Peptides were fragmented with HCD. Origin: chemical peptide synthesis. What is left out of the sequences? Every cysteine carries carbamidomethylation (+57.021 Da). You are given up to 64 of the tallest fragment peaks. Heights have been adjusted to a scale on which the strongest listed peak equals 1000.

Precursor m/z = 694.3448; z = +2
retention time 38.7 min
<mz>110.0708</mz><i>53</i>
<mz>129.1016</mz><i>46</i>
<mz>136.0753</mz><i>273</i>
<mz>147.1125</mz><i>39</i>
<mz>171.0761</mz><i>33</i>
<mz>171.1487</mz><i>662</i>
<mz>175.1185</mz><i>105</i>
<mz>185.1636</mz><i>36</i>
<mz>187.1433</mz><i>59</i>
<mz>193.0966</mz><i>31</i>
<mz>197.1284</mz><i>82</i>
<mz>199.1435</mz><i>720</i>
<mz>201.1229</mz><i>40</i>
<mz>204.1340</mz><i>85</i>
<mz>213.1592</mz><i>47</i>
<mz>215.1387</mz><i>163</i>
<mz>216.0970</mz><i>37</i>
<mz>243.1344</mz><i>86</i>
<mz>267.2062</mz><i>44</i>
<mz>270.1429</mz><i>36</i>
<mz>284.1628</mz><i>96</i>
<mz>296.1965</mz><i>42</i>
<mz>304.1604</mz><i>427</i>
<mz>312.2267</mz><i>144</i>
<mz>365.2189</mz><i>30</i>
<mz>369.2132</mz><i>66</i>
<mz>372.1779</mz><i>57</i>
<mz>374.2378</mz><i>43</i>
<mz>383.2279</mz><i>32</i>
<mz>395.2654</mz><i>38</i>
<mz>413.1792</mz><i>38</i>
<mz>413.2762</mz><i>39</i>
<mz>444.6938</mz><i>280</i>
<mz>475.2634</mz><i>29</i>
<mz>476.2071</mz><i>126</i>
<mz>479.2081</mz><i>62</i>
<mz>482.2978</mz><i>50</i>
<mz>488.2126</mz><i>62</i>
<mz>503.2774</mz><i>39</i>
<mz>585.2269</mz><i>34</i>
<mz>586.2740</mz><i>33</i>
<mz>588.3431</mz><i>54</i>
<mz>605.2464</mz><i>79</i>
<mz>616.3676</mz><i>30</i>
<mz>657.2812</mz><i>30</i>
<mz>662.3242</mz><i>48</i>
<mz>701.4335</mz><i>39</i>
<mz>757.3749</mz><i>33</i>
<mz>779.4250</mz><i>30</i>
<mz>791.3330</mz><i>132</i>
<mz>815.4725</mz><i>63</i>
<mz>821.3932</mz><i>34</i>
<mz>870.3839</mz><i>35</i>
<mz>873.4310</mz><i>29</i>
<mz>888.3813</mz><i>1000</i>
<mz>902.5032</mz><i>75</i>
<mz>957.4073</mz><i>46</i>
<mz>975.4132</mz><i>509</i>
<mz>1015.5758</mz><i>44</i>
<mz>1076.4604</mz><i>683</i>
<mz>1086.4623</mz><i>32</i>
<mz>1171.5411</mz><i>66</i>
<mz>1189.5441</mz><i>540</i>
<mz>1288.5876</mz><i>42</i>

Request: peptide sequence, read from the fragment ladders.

For the precursor at m/z 694.3448 in charge state 2+, the neutral mass is 1386.675 Da.

y series (read from the C-terminus; start 19.018, water plus a proton):
y1 175.1185: +156.1007 = R
y2 304.1604: +129.0419 = E
y4 476.2071: +172.0467 = a gap that fits D + G (order open)
y5 605.2464: +129.0393 = E
y6 791.3330: +186.0866 = W
y7 888.3813: +97.0483 = P
y8 975.4132: +87.0319 = S
y9 1076.4604: +101.0472 = T
y10 1189.5441: +113.0837 = L/I
Delta mass, final y ion to intact peptide (MH+): 198.14 = tentatively V + V

Reading the b ions from the N-terminus, with a proton (1.007) as the start:
b2 199.1435: +198.1362 = tentatively V + V
b3 312.2267: +113.0832 = L/I
b4 413.2762: +101.0495 = T

These steps get as far as [198.1362]LTSPWE[172.0467]ER, leaving the gaps open. Each L may be isoleucine.

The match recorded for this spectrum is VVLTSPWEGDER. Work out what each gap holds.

198.1362: VV, 198.137 by calculation
172.0467: GD, 172.048 by calculation
Peptide mass: 1386.678 Da (calculated).

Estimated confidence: confident
Ions assigned:
m/z 888.3813: y7
m/z 199.1435: b2
m/z 1076.4604: y9
m/z 171.1487: a2
m/z 1189.5441: y10
m/z 975.4132: y8
m/z 304.1604: y2
m/z 444.6938: y7^2+
m/z 215.1387: int. LT
m/z 312.2267: b3
m/z 791.3330: y6
m/z 476.2071: y4
m/z 175.1185: y1
m/z 197.1284: int. LT-H2O
m/z 605.2464: y5
m/z 1171.5411: y10-H2O
m/z 488.2126: y8^2+
m/z 479.2081: y8-H2O^2+
m/z 187.1433: int. LT-CO
m/z 482.2978: b5-H2O
m/z 213.1592: int. VL
m/z 957.4073: y8-H2O
m/z 413.2762: b4
m/z 413.1792: int. PWE
m/z 395.2654: b4-H2O
m/z 185.1636: int. VL-CO
m/z 585.2269: int. PWEGD
m/z 586.2740: y10-H2O^2+